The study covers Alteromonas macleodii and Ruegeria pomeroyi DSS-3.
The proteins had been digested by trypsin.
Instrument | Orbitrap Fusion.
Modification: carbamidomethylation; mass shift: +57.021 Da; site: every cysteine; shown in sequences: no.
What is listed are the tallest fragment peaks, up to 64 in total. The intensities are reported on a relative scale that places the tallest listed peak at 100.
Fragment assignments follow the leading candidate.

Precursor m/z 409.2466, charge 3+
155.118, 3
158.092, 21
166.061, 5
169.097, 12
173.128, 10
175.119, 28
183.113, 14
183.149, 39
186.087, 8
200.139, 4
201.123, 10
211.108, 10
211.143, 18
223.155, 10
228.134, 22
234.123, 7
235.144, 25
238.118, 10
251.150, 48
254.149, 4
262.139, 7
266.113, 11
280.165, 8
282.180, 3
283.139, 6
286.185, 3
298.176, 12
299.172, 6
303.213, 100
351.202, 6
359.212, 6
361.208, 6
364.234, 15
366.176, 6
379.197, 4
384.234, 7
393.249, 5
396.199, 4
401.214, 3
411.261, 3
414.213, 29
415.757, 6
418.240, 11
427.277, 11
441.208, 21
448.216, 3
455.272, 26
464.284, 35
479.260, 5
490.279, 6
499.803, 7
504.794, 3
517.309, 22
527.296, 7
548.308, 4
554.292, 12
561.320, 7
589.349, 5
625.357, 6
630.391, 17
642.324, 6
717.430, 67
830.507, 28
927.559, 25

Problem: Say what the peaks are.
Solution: y(1) = 175.119; y(2) = 303.213; y(3) = 418.240; y(4) = 517.309; y(5) = 630.391; y(6) = 717.430; y(6)(2+) = 359.212; y(7) = 830.507; y(7)(2+) = 415.757; y(8) = 927.559; y(8)(2+) = 464.284; y(9)(2+) = 499.803; b(2) = 228.134; b(3) = 299.172; y(1)-NH3 = 158.092; y(2)-NH3 = 286.185; y(3)-NH3 = 401.214; y(10)-NH3(2+) = 548.308; b(2)-NH3 = 211.108; b(4)-NH3 = 379.197; a(2) = 200.139; internal AP = 169.097; internal LS-CO = 173.128; internal LS-H2O = 183.113; internal PL-CO = 183.149; internal NA = 186.087; internal LS = 201.123; internal PL = 211.143; internal PLS-H2O = 280.165; internal APL = 282.180; internal NAP = 283.139; internal PLS = 298.176; internal PLSI = 411.261; internal PLSIVD = 625.357

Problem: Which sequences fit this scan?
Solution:
* INAPLSIVDKR (confident)